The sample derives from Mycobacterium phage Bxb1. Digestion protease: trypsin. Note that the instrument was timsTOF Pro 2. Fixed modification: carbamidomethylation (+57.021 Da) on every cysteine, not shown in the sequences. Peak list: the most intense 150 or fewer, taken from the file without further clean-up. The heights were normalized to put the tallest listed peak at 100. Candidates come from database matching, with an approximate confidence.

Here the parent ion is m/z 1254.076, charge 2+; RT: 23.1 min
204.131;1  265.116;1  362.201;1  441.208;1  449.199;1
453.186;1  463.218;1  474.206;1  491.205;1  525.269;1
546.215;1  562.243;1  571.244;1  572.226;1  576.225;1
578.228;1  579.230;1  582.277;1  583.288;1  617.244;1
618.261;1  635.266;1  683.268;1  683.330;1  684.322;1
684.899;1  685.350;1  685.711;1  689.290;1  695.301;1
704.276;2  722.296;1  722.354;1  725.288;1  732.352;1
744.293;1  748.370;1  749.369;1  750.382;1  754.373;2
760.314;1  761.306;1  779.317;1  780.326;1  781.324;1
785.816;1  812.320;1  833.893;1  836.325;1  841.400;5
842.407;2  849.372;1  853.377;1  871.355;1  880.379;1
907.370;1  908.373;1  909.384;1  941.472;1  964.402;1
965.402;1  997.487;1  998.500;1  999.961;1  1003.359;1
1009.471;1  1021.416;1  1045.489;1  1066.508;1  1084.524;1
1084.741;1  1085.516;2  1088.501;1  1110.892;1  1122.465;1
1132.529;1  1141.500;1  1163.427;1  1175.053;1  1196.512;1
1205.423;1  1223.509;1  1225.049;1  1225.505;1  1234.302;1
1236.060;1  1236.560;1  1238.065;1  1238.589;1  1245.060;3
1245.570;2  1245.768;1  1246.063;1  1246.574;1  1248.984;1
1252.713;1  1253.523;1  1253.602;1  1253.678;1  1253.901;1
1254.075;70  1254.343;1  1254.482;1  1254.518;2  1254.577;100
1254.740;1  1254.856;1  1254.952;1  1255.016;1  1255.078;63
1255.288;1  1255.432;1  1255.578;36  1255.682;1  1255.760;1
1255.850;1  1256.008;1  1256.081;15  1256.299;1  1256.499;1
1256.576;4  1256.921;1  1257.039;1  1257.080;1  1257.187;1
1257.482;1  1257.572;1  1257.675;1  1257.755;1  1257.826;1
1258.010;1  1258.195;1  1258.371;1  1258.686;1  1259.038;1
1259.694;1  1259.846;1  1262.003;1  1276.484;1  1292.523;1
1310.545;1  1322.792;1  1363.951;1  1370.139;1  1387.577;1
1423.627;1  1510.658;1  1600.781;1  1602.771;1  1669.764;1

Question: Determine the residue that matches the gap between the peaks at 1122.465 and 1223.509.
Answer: The residue matching the gap of 101.044 is threonine (T), residue mass 101.048.

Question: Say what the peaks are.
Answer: 204.131 is y2 +GK, 362.201 is y4 +TG, 525.269 is y5 +Y, 582.277 is y6 +G, 683.330 is y7 +T, 754.373 is y8 +A, 841.400 is y9 +S, 997.487 is y11 +GV, 1084.524 is y12 +S, 1600.781 is y18, 1175.053 is y28++, 491.205 is b6, 635.266 is b8 +SG, 722.296 is b9 +S, 779.317 is b10 +G, 836.325 is b11 +G, 907.370 is b12 +A, 964.402 is b13 +G, 1021.416 is b14 +G, 1122.465 is b15 +T, 1223.509 is b16 +T, 1310.545 is b17 +S, 1423.627 is b18 +I, 1510.658 is b19 +S, 1066.508 is y12-H2O, 999.961 is y24-H2O++, 617.244 is b8-H2O, 704.276 is b9-H2O, 761.306 is b10-H2O, 1292.523 is b17-H2O, 1245.060 is precursor-H2O++, 1254.075 is precursor++, 265.116 is int. YT, 780.326 is b10 isotope, 842.407 is y9 isotope, 908.373 is b12 isotope, 909.384 is b12 2nd isotope, 965.402 is b13 isotope, 1245.570 is precursor-H2O++ isotope, 1246.063 is precursor-H2O++ 2nd isotope, 1246.574 is precursor-H2O++ 3rd isotope

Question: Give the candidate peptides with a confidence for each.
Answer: GTSSSASGSGGAGGTTSISGVSATGYTGGK
Confidence in the match: 99%

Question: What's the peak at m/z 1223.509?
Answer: It is b16 at m/z 1223.509: the first 16 residues (GTSSSASGSGGAGGTT), charge 1+.

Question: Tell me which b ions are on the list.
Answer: b6, b8, b9, b10, b11, b12, b13, b14, b15, b16, b17, b18 and b19.

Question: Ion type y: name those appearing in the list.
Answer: y2, y4, y5, y6, y7, y8, y9, y11, y12, y18 and y28.